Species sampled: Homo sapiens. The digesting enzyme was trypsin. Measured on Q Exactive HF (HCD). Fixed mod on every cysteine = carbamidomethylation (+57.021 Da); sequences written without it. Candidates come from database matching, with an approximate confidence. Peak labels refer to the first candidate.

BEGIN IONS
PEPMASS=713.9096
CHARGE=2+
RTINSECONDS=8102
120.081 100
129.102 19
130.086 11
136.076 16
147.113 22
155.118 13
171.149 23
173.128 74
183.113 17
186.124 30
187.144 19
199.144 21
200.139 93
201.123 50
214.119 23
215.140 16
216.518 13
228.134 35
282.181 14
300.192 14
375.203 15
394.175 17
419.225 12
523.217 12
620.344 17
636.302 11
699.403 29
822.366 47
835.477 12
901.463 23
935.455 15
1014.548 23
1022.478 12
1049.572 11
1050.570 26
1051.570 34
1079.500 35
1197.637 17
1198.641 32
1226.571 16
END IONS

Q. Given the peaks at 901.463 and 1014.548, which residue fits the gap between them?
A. The interval measures 113.085 and matches leucine or isoleucine (L/I), residue mass 113.084.

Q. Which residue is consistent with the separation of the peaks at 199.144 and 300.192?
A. Here the gap is 101.048, a match for threonine (T) with its residue mass of 101.048.

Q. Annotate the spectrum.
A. 147.113 y1 +K, 699.403 y6, 901.463 y8 +SD, 1014.548 y9 +L, 199.144 b2 +VV, 300.192 b3 +T, 129.102 y1-H2O, 130.086 y1-NH3, 282.181 b3-H2O, 171.149 a2

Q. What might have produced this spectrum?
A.
1. VVTLLSDPENIVK - very high, 99%
Probable co-eluting peptide: SLFGSIGEIESCK (2+, m/z 713.85): 201.123 b2, 394.175 y3, 523.217 y4, 636.302 y5, 822.366 y7, 935.455 y8, 1022.478 y9, 1079.500 y10, 1226.571 y11